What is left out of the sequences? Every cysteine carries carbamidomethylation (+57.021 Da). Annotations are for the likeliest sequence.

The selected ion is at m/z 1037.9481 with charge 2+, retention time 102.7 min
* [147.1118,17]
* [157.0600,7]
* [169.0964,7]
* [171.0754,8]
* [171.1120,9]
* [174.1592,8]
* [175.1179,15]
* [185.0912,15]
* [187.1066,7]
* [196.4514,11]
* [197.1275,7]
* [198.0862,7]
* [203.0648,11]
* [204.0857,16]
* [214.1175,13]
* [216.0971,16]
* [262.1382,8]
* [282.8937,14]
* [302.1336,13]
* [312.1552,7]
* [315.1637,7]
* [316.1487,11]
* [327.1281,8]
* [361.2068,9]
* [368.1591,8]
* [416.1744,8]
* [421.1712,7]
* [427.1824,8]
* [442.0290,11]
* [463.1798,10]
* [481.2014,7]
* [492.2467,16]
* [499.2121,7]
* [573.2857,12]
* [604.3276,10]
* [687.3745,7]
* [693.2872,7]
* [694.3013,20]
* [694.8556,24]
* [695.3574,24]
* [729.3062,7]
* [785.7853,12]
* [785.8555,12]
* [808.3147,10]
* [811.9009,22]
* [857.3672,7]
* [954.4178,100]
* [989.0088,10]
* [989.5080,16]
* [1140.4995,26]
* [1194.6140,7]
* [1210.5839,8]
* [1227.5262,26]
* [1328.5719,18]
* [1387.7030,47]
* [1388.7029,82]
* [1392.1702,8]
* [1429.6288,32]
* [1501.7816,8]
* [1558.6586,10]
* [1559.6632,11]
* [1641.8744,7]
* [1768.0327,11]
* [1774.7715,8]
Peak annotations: 147.1118 -> y1 +K, 262.1382 -> y2 +D, 361.2068 -> y3 +V, 492.2467 -> y4 +M, 694.3013 -> y6 +SD, 857.3672 -> y7 +Y, 954.4178 -> y8 +P, 1140.4995 -> y9 +W, 1227.5262 -> y10 +S, 1328.5719 -> y11 +T, 1429.6288 -> y12 +T, 1558.6586 -> y13 +E, 203.0648 -> b2 +SD, 302.1336 -> b3 +V, 416.1744 -> b4 +N, 499.2121 -> b5-H2O, 729.3062 -> b7-H2O, 315.1637 -> int(VNT), 463.1798 -> int(PYSD), 693.2872 -> int(PYSDMV), 1559.6632 -> y13 M+1
Potential peptides:
#1 SDVNTETTSWPYSDMVDK, 0.99
Elemental formula: C88H131N21O35S
Theoretical neutral mass: 2073.8837 Da
Intensity explained: 39%
Protein: Vitellogenin domain-containing protein (apobb.1, A0A671W882)
Taxon: Sparus aurata
Observed mass: 2073.882 Da

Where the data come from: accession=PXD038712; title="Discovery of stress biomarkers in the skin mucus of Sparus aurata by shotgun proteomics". The sample was sourced from Sparus aurata. Sample details: material: skin mucus; treatment: hypoxia. The protein sample was treated with trypsin for digestion. Spectrometer: Q Exactive.